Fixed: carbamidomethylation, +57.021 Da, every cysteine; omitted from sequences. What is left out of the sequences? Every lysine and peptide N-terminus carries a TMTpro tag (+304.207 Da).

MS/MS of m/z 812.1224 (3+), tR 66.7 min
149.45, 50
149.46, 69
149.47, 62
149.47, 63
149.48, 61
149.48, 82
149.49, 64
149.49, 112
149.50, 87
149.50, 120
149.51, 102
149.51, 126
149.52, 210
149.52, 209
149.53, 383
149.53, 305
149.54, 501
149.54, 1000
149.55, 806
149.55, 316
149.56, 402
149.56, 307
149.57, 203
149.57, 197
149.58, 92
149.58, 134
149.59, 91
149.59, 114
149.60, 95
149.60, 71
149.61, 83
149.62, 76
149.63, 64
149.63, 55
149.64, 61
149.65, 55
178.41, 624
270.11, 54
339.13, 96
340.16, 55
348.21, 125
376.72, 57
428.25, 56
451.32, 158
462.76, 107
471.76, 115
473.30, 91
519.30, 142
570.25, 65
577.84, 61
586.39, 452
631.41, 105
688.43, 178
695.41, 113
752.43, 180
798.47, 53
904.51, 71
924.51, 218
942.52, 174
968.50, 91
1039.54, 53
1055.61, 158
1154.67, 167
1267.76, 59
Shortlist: {"PALPDGSLVIQASEGPM(+15.99)K": 0.98}
Mods: oxidation on M17; Calculated mass: 2433.3434 Da; Precursor mass error: +0.8 ppm; Share of listed intensity explained: 24%; Cleavages seen: 12 of 17; From protein: Apoptosis-stimulating of p53 protein 2 (TP53BP2, Q13625); Protein positions: 369-386; Protein's organism: Homo sapiens
Matched peaks: 270.11 PDG internal; 348.21 y3++; 376.72 y4++; 451.32 y1; 473.30 b2; 586.39 b3; 631.41 y3-CH4SO; 688.43 y4-CH4SO; 695.41 y3; 752.43 y4; 798.47 b5; 904.51 y6-CH4SO; 924.51 b7-H2O; 942.52 b7; 968.50 y6; 1039.54 y7; 1055.61 b8; 1154.67 b9; 1267.76 b10

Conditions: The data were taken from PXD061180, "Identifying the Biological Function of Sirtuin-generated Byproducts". Source species: Homo sapiens. Experimental condition: strain: HCT116; material: cell lysate; extract: soluble fraction after 48-58 °C heat gradient; multiplexed treatments: water control, O-acetyl-ADP-ribose, ADP-ribose, nicotinamide, NAD, AMP (1 mM each). Proteolysis was carried out with trypsin. Acquisition details: instrument Orbitrap Fusion Lumos, fragmentation HCD.